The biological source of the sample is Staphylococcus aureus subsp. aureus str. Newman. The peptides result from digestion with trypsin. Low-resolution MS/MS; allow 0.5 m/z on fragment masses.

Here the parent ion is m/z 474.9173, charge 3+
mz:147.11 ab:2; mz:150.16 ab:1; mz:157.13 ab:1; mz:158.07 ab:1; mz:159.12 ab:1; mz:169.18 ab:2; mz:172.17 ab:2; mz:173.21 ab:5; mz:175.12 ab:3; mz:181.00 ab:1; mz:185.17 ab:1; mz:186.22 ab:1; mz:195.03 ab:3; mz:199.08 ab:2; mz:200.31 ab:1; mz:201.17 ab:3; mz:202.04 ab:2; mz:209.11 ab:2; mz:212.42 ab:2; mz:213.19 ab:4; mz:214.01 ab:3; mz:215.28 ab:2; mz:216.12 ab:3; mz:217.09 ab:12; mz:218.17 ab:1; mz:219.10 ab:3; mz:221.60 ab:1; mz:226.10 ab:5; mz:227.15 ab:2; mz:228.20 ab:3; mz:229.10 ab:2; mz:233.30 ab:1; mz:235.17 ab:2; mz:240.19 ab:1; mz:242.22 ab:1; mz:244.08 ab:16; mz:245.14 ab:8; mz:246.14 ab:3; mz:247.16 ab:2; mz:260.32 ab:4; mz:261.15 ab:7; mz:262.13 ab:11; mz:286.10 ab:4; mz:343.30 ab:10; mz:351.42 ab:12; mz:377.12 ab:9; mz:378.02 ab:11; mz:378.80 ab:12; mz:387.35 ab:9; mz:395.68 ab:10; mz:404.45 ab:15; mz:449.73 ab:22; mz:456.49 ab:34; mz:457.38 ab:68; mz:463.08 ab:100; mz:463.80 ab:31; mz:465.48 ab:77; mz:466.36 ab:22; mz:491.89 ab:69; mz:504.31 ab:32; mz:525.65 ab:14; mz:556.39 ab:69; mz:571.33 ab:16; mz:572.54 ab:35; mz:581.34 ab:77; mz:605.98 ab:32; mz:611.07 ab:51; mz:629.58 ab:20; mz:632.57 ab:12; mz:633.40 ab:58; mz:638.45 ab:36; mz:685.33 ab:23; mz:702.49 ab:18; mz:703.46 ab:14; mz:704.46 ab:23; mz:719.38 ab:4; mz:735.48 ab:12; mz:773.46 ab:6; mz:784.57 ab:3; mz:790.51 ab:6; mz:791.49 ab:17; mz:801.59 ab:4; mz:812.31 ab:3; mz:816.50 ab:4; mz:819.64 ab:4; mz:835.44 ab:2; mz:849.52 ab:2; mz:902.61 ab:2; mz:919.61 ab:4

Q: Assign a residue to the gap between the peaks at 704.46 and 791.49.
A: A residue mass of 87.03, that of serine (S), matches the observed gap of 87.03.

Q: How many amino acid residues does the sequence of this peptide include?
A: The peptide is 12 residues long.

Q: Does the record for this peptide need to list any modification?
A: Negative.

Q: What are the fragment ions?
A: 244.08: y_2 or b_2-H2O | 262.13: b_2 | 351.42: b_6-H2O^2 | 395.68: b_7^2 | 504.31: y_4 or b_4 | 581.34: y_10^2 | 633.40: y_5 | 638.45: y_11^2 | 704.46: y_6 | 719.38: b_6 | 790.51: b_7 | 791.49: y_7

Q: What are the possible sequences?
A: FNNKQSAEFLPK - 99%

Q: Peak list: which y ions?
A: y5, y6, y7, y10 and y11.

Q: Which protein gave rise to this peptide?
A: Lipoprotein (NWMN_0782, A0A0H3K6X5), residues 179 to 190.